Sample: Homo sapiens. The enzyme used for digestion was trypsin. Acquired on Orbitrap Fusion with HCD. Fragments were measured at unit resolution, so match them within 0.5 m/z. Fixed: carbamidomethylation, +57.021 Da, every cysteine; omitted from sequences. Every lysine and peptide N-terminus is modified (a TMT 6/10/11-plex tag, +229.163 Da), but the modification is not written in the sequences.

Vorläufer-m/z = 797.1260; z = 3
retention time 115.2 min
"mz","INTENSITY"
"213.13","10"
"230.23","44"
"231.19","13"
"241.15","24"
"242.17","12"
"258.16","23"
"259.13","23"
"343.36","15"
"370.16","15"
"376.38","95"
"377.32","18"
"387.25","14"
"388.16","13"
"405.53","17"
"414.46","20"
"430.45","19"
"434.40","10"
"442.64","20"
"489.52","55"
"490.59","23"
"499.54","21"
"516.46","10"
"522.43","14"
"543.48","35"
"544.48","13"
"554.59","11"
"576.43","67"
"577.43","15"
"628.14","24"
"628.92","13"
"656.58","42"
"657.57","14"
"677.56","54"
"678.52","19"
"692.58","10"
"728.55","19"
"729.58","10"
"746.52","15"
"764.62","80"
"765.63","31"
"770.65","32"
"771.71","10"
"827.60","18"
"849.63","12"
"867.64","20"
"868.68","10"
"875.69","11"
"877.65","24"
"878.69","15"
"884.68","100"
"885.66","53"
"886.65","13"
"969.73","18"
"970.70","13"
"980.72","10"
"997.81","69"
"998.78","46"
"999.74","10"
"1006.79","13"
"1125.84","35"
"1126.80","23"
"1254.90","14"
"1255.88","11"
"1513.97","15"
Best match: LSLLNGGLQEEELSTSLK
Probability correct: 99%
Molecular formula: C99[13C]8H183N23[15N]2O35
Calculated mass: 2388.3518 Da
Precursor mass error: +1.8 ppm
Source protein: Kinesin-like protein KIF20A (KIF20A, O95235)
Position in protein: 225-242
Protein's organism: Homo sapiens
Observed mass: 2388.356 Da
Stretches of unproven order: none
Annotated peaks:
- y1, 376.38
- y2, 489.52
- y3, 576.43
- y4, 677.56
- y5, 764.62
- y6, 877.65
- y7, 1006.79
- b1, 343.36
- b2, 430.45
- b3, 543.48
- b4, 656.58
- b5, 770.65
- b6, 827.60
- b7, 884.68
- b8, 997.81
- b9, 1125.84
- b10, 1254.90
- b10++, 628.14
- b11++, 692.58
- y5-H2O, 746.52
- b9-H2O++, 554.59
- a8, 969.73
- y14++ or b7-NH3, 867.64
- y16++ or b8-NH3, 980.72
- y1 isotope, 377.32
- y2 isotope, 490.59
- b3 isotope, 544.48
- y3 isotope, 577.43
- b4 isotope, 657.57
- y4 isotope, 678.52
- y5 isotope, 765.63
- b5 isotope, 771.71
- y6 isotope, 878.69
- b7 isotope, 885.66
- b8 isotope, 998.78
- b9 isotope, 1126.80
- b10 isotope, 1255.88